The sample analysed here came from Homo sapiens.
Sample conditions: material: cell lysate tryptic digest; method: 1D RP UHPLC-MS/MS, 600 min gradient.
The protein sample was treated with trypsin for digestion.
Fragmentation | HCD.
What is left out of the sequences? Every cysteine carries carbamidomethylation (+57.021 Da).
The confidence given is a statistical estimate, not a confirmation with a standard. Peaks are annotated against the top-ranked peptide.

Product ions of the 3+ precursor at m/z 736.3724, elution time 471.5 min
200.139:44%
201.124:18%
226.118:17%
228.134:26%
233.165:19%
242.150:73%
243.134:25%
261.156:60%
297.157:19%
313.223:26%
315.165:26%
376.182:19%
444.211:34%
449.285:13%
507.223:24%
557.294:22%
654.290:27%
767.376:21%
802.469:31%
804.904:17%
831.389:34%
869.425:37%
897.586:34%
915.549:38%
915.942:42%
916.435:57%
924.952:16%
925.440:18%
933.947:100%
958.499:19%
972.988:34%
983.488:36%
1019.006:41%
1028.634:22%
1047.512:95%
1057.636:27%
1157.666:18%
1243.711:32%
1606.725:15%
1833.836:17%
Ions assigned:
| m/z | ion |
|---|---|
| 261.16 | y(2) +NK |
| 376.18 | y(3) +D |
| 507.22 | y(4) +M |
| 654.29 | y(5) +F |
| 767.38 | y(6) +L |
| 804.90 | y(13)^2+ |
| 869.43 | y(14)^2+ +E |
| 933.95 | y(15)^2+ +E |
| 983.49 | y(16)^2+ +V |
| 1019.01 | y(17)^2+ +A |
| 1047.51 | y(18)^2+ +G |
| 242.15 | b(3) +IGA |
| 925.44 | y(15)-NH3^2+ |
| 200.14 | internal LN-CO |
| 201.12 | internal VT |
| 228.13 | internal LN |
| 243.13 | internal EL |
Putative peptide: IGAVEEELNRVTELFMDNK [0.99]
PTMs: none
Elemental formula: C95H155N25O33S
Precursor mass error: +0.6 ppm
Matched intensity: 53%
Bond coverage: 11 of 18
Precursor neutral mass: 2206.095 Da